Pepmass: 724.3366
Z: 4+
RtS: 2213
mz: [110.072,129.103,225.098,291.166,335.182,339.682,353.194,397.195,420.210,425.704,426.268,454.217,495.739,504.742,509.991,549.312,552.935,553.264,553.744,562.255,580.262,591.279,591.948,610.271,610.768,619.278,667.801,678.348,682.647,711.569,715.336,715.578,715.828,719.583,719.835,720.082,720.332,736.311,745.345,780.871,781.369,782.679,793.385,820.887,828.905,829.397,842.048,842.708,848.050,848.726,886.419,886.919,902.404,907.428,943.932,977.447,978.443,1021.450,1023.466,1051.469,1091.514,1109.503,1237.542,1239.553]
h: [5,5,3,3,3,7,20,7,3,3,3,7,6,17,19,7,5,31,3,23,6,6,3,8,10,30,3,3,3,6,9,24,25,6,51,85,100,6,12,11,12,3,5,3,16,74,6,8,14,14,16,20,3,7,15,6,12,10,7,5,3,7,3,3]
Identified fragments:
y3 +SGK: 291.166
y4 +Q[Deamidated]: 420.210
y7 +NSD: 736.311
y9 +EL: 978.443
y10 +I: 1091.514
y13(2+) +FNH: 745.345
y14(2+) +A: 780.871
y15(2+) +P: 829.397
y15(3+): 553.264
y16(2+) +N: 886.419
y16(3+): 591.279
y17(2+) +D: 943.932
y20(2+) +GGT: 1051.469
y22(3+) +ED: 782.679
y24(3+) +PV: 848.050
b3 +KSH: 353.194
b5 +PV: 549.312
b6 +E: 678.348
b6(2+): 339.682
b7 +D: 793.385
b7(2+): 397.195
b8(2+) +G: 425.704
b9 +G: 907.428
b9(2+): 454.217
b10(2+) +T: 504.742
b11(2+) +D: 562.255
b12 +N: 1237.542
b12(2+): 619.278
b13(2+) +P: 667.801
b17(2+): 902.404
b19(2+) +IE: 1023.466
b19(3+): 682.647
b20(3+) +L: 720.332
y1-18: 129.103
y15-17(2+): 820.887
b3-18: 335.182
b10-18(2+): 495.739
b11-17(2+): 553.744
b12-18(2+): 610.271
b12-17(2+): 610.768
parent-18(4+): 719.835
parent-17(4+): 720.082
int(SH): 225.098
immonium H: 110.072
y14(2+) isotope: 781.369
y16(2+) isotope: 886.919
Top hit: KSHPVEDGGTDNPAFNHIELNSDQ[Deamidated]SGK
Certainty: good, 85%
Lower-ranked matches: KSHPVEDGGTDNPAFNHIELN[Deamidated]SDQSGK - speculative, 10%
Precursor error: +2.0 ppm
Matched intensity: 80%
Backbone bonds with an ion: 17 of 26

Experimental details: This sample is of Homo sapiens origin. Fragmentation = HCD.